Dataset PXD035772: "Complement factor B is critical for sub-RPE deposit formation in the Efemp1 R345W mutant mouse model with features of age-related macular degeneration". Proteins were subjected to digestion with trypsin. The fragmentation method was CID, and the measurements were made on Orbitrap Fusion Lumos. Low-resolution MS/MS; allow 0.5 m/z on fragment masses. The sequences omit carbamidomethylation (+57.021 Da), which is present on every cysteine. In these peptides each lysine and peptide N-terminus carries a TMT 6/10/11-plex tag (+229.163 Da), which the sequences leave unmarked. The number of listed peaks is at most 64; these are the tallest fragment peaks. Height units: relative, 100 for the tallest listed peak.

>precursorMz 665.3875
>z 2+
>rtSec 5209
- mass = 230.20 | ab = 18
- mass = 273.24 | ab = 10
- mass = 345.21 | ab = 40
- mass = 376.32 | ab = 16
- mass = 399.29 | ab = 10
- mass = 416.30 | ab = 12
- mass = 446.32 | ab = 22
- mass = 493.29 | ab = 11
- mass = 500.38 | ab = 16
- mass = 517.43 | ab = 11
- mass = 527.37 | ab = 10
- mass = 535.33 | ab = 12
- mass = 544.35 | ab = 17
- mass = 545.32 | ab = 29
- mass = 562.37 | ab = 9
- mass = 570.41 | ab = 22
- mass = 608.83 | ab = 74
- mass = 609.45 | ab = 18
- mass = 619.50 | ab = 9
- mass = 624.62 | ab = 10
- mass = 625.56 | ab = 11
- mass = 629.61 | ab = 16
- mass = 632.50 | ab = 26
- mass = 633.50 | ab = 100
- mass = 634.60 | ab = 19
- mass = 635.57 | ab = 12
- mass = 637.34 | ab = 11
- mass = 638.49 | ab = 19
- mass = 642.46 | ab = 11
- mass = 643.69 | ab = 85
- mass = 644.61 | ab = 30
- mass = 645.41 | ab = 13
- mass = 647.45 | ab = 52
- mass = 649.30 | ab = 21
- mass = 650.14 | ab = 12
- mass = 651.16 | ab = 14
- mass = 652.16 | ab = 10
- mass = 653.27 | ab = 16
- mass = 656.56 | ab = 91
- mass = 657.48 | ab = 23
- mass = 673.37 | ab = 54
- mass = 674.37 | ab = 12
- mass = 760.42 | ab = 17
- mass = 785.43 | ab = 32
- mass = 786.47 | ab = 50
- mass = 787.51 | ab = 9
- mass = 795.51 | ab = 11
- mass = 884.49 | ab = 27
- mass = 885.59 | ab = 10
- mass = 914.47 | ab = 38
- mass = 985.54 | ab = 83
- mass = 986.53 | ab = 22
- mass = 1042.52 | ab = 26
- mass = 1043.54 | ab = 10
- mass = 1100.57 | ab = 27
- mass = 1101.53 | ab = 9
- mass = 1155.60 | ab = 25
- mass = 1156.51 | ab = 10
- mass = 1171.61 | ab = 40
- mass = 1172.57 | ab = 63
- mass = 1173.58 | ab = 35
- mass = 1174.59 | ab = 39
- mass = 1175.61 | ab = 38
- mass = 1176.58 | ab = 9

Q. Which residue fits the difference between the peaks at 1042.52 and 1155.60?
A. A difference of 113.08 is observed; it matches leucine or isoleucine (L/I), residue mass 113.08.

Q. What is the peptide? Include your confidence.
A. DTVQIQAGLR
Posterior probability: 0.99

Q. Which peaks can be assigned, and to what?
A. {"y3 or b1": 345.21, "y4": 416.30, "b2": 446.32, "y9(2+)": 493.29, "b3-H2O or y5-NH3": 527.37, "y5": 544.35, "b3": 545.32, "precursor-H2O(2+)": 656.56, "b4": 673.37, "b4 isotope": 674.37, "y7": 785.43, "b5": 786.47, "b5 isotope": 787.51, "y8": 884.49, "y8 isotope": 885.59, "b6": 914.47, "y9": 985.54, "y9 isotope": 986.53, "b8": 1042.52, "b8 isotope": 1043.54, "b9": 1155.60, "b9 isotope": 1156.51}

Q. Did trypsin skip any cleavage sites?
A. No missed cleavages.

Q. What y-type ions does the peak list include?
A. y4, y5, y7, y8 and y9.